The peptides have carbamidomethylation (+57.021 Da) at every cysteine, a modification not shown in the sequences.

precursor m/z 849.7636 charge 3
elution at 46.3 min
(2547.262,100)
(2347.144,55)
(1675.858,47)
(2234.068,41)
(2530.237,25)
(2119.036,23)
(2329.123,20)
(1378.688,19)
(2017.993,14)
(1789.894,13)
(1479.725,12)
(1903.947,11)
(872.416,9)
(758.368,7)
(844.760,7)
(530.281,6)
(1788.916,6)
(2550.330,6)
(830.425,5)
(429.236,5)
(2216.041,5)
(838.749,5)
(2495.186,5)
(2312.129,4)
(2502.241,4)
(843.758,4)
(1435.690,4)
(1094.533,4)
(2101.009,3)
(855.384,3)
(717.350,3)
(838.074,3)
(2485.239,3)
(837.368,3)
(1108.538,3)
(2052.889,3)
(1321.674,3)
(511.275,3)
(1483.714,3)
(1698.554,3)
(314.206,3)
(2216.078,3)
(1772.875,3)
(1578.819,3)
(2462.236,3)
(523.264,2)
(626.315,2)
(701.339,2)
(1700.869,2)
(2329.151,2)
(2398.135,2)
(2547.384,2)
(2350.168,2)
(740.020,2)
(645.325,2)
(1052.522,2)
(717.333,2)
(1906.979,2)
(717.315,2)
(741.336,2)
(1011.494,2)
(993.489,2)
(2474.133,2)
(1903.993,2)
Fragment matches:
- 523.264: y4+
- 717.350: y6+
- 830.425: y7+
- 993.489: y8+
- 1094.533: y9+
- 1321.674: y11+
- 1378.688: y12+
- 1479.725: y13+
- 1578.819: y14+
- 1675.858: y15+
- 1789.894: y16+
- 1903.947: y17+
- 2017.993: y18+
- 2119.036: y19+
- 2234.068: y20+
- 2347.144: y21+
- 314.206: b3+
- 429.236: b4+
- 530.281: b5+
- 758.368: b7+
- 872.416: b8+
- 1772.875: y16-NH3+
- 2101.009: y19-H2O+
- 2216.041: y20-H2O+
- 1108.538: y20-H2O++
- 2329.123: y21-H2O+
- 626.315: b6-H2O+
- 741.336: b7-NH3+
- 855.384: b8-NH3+
- 843.758: p-H2O+++
- 2547.262: p+
Candidates:
- SLLDTNNNPVTGNLTYLGHAYNR: 99%
Chemical formula: C110H171N33O37 | Calculated monoisotopic mass: 2546.2514 Da | Matched intensity: 78% | Source protein: Hemin receptor (D1632_13560, A0A3M7LAW2) | Location: 144-166 | Species: Chryseobacterium nematophagum | Precursor neutral mass: 2546.269 Da | Order not shown by the fragments: S1-L2, N13-L14, G18-H19, A20-R23

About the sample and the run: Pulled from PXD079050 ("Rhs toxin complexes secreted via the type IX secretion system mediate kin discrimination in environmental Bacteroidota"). The origin of the sample is Chryseobacterium nematophagum. Sample conditions: material: culture supernatant (secreted proteins); genotype: wild type; time: overnight culture; extract: TCA precipitation. The digestion used trypsin. What were the spectra measured on? timsTOF HT.